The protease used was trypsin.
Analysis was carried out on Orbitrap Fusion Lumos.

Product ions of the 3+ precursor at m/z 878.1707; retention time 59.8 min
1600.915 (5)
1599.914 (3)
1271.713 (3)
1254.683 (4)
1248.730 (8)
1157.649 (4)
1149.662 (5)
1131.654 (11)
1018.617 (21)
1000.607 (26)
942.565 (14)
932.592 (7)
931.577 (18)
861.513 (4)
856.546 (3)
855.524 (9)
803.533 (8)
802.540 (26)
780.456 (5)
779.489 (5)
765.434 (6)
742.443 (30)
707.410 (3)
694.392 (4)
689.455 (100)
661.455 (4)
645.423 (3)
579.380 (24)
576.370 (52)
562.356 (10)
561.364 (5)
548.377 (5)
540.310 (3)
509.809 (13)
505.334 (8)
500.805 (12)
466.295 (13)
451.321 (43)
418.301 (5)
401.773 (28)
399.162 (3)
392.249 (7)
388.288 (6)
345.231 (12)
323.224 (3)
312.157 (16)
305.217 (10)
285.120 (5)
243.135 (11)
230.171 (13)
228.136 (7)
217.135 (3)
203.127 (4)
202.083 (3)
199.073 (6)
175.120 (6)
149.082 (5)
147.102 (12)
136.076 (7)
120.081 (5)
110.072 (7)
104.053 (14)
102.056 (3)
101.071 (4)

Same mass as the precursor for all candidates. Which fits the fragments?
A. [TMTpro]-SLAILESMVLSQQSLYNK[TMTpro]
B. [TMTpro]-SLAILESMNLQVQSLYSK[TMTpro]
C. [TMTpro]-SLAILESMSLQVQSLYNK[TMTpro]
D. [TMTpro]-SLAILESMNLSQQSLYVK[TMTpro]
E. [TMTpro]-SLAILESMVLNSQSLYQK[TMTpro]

E = [TMTpro]-SLAILESMVLNSQSLYQK[TMTpro]. Matches (b and y ions) = 11 for A, 9 for B, 9 for C, 9 for D and 16 for E.

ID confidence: 0.99
Fragment matches: 689.455 -> b4+ | 576.370 -> b3+ | 451.321 -> y1+ | 742.443 -> y3+ | 1000.607 -> b7-H2O+ | 802.540 -> b5+ | 579.380 -> y2+ | 1018.617 -> b7+ | 931.577 -> b6+ | 104.053 -> imm. M | 942.565 -> y5+ | 1131.654 -> b8-H2O+ | 243.135 -> internal LE | 305.217 -> whole tag | 562.356 -> y2-NH3+ | 855.524 -> y4+ | 505.334 -> b2+ | 1248.730 -> b9+ | 228.136 -> internal LN | 136.076 -> imm. Y | 392.249 -> b1+ | 548.377 -> a3+ | 1149.662 -> b8+ | 101.071 -> imm. Q | 1157.649 -> y7+ | 1254.683 -> y8-NH3+ | 1271.713 -> y8+ | 102.056 -> imm. E | 202.083 -> internal NS